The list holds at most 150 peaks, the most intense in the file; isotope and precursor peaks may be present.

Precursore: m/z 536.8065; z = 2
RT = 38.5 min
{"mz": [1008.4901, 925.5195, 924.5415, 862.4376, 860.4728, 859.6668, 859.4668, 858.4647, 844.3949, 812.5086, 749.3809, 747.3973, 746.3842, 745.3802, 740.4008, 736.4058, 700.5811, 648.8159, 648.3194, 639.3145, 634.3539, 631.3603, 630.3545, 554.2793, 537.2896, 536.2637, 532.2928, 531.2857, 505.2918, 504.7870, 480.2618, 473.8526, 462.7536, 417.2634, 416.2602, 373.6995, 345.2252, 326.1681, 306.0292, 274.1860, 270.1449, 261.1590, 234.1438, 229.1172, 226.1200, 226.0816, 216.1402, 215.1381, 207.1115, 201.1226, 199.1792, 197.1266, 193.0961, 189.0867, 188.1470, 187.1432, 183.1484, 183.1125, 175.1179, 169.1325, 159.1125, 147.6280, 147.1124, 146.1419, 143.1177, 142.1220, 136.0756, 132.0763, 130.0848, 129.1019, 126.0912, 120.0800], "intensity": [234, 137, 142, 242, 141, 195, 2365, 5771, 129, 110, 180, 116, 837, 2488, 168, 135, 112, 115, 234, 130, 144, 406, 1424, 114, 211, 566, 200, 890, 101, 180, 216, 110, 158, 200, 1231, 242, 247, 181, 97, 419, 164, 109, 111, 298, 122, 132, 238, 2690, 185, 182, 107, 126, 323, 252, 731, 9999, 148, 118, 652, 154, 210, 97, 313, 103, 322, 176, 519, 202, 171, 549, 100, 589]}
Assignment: TILDVDAAVR
Conf.: 90%
PTMs: none
Theoretical neutral mass: 1071.5924 Da
Mass error: +5.6 ppm
Bonds covered: 8 of 9
Protein: DNA polymerase (pola-1, C7IVS4)
Position in protein: 1363-1372
Organism: Caenorhabditis elegans
Residues whose order the peaks leave open: T1-I2
Explained peaks: 175.1179 y1; 187.1432 a2; 188.1470 a2 iso1; 197.1266 b2-H2O; 201.1226 int(LD-CO); 215.1381 b2; 216.1402 b2 iso1; 229.1172 int(LD); 274.1860 y2; 345.2252 y3; 416.2602 y4; 417.2634 y4 iso1; 531.2857 y5; 532.2928 y5 iso1; 630.3545 y6; 631.3603 y6 iso1; 745.3802 y7; 746.3842 y7 iso1; 858.4647 y8; 859.4668 y8 iso1; 860.4728 y8 iso2

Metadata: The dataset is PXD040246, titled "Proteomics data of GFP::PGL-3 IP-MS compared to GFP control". Taxon: Caenorhabditis elegans. Conditions of this sample: material: embryos; treatment: heat stress (26 °C); extract: GFP-Trap immunoprecipitation. The protease here was trypsin. Recorded with HCD fragmentation (instrument: Orbitrap Exploris 480).